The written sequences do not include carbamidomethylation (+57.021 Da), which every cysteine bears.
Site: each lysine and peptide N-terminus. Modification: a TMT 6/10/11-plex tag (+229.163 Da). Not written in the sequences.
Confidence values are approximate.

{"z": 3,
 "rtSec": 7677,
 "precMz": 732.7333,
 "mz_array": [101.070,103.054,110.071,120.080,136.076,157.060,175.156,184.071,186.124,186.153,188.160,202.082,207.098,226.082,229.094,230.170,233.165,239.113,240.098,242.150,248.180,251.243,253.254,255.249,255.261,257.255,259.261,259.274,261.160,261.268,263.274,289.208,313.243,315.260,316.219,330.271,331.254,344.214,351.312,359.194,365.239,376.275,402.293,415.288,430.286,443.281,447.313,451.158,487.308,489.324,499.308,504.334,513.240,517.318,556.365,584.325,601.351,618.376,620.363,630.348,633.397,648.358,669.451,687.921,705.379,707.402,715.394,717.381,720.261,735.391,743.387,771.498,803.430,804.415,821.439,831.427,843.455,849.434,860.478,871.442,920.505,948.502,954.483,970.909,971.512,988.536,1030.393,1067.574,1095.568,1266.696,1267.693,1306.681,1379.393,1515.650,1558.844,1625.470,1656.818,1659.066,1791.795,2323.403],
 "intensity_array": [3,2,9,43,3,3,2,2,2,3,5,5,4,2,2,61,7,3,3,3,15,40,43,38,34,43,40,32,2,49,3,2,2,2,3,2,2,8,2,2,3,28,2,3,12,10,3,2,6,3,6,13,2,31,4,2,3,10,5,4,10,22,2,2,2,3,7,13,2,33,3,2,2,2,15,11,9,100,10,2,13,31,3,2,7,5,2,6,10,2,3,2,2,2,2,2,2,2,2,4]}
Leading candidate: SLSMSNVFIQQNNQK (99%)
PTMs: only the fixed ones
Precursor error: +0.3 ppm
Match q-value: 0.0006
Observed mass: 2195.178 Da
Order taken from the database: S1-L2, Q11-N12
Identified fragments: 376.28 -> y1, 504.33 -> y2, 618.38 -> y3, 860.48 -> y5, 988.54 -> y6, 430.29 -> b2, 517.32 -> b3, 648.36 -> b4, 735.39 -> b5, 849.43 -> b6, 948.50 -> b7, 1095.57 -> b8, 487.31 -> y2-NH3, 601.35 -> y3-NH3, 715.39 -> y4-NH3, 843.46 -> y5-NH3, 971.51 -> y6-NH3, 499.31 -> b3-H2O, 630.35 -> b4-H2O, 717.38 -> b5-H2O, 831.43 -> b6-H2O, 289.21 -> a1, 402.29 -> a2, 489.32 -> a3, 620.36 -> a4, 821.44 -> a6, 920.51 -> a7, 1067.57 -> a8, 184.07 -> SN-H2O internal, 202.08 -> SN internal, 229.09 -> NN internal, 233.17 -> FI-CO internal, 242.15 -> IQ internal, 261.16 -> FI internal, 101.07 -> imm(Q), 120.08 -> imm(F), 230.17 -> cleaved tag

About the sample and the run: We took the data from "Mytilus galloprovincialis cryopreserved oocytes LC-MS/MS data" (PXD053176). The sample was obtained from Mytilus galloprovincialis. Recorded for this sample: material: oocytes; multiplexed conditions: seawater control, DMSO 1.5 M, ethylene glycol 1.5 M, each cryoprotectant with flash freezing or monitored slow freezing; fraction: 8. Cleavage enzyme: trypsin. The mass spectrometer used for acquisition was LTQ Orbitrap Elite.